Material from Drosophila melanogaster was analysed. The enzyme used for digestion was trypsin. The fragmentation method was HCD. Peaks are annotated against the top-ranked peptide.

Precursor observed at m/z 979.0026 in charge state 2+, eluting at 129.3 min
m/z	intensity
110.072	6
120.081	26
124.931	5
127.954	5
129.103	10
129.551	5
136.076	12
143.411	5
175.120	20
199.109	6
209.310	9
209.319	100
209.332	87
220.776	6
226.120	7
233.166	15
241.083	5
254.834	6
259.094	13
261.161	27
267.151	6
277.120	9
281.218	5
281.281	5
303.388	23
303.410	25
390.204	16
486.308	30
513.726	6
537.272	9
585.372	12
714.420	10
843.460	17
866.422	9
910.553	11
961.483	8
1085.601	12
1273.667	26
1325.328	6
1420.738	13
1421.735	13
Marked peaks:
175.120 y1 +R
486.308 y4 +PTI
585.372 y5 +V
714.420 y6 +E
843.460 y7 +E
1085.601 y9 +NK
1273.667 y11 +GM
1420.738 y12 +F
261.161 b2 +IF
390.204 b3 +E
537.272 b4 +F
233.166 a2
120.081 imm(F)
1421.735 y12 isotope
Best candidate: IFEFFGMNKEEVPTIR
Estimated probability: 0.99
Other possibilities: none
Chemical formula: C91H137N21O25S
Mass error: +4.7 ppm
Bond coverage: 10 of 15
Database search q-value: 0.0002
Source protein: Protein disulfide-isomerase (Pdi, P54399)
Position in protein: 301-316
Protein's organism: Drosophila melanogaster
Precursor neutral mass: 1955.991 Da
Residues the ladder does not order: I1-F2, G6-M7, N8-K9, P13-I15